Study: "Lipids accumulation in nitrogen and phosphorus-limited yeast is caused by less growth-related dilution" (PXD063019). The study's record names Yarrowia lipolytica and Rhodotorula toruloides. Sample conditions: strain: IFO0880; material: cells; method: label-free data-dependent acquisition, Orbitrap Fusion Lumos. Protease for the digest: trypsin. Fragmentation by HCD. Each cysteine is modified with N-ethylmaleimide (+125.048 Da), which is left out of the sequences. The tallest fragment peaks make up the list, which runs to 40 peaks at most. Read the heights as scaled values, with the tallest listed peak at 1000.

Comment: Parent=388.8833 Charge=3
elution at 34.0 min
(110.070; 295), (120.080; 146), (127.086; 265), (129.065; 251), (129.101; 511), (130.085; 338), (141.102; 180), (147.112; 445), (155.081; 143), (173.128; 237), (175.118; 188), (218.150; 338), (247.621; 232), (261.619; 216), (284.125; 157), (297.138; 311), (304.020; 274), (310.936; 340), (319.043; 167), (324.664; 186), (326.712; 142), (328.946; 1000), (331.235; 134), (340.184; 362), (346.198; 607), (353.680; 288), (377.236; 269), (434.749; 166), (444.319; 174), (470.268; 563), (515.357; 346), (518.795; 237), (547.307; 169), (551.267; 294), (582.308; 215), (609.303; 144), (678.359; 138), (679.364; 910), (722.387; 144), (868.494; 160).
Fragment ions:
mz,ion
147.112,y1+
218.150,y2+
331.235,y3+
444.319,y4+
515.357,y5+
326.712,y6++
377.236,y7++
868.494,y8+
434.749,y8++
470.268,y9++
518.795,y10++
346.198,y10+++
547.307,y11++
129.065,b2+
129.101,y1-H2O+
130.085,y1-NH3+
284.125,internal PAD
110.070,immonium H
What it could be:
- AGPADTHALLAK [secure]
Mods: none | Monoisotopic mass: 1163.6299 Da | Precursor mass error: -1.5 ppm | Explained intensity: 45% | Bonds covered: 11 of 11 | Precursor neutral mass: 1163.628 Da